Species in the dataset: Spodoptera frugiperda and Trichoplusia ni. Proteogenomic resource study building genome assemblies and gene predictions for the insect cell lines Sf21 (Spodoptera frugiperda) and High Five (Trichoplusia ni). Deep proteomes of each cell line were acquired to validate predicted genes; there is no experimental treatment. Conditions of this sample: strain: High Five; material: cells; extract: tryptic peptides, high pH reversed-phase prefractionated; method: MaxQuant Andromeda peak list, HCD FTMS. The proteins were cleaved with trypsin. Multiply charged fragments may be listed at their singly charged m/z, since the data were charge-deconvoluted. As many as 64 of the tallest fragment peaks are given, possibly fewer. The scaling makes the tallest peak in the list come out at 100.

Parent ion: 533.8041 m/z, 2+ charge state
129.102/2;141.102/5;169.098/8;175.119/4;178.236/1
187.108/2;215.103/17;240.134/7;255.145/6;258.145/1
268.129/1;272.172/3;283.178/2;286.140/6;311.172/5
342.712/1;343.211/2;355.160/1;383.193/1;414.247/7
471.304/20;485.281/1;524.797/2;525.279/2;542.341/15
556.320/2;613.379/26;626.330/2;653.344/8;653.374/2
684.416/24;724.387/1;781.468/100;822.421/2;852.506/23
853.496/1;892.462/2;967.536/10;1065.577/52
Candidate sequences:
1) VDAPAAAPARK: high, 99%
Elemental formula: C46H79N15O14 | Calculated mass: 1065.5931 Da | Error: +0.5 ppm | Backbone bonds with an ion: 7 of 10 | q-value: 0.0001 | Protein's organism: Trichoplusia ni
Assignments:
471.304  y4
542.341  y5
613.379  y6
684.416  y7
342.712  y7²⁺
781.468  y8
852.506  y9
967.536  y10
215.103  b2
286.140  b3
383.193  b4
129.102  y1-H2O
268.129  b3-H2O
187.108  a2
258.145  a3
524.797  parent-H2O²⁺
141.102  int. AP-CO
169.098  int. AP
240.134  int. APA
311.172  int. APAA
355.160  int. DAPA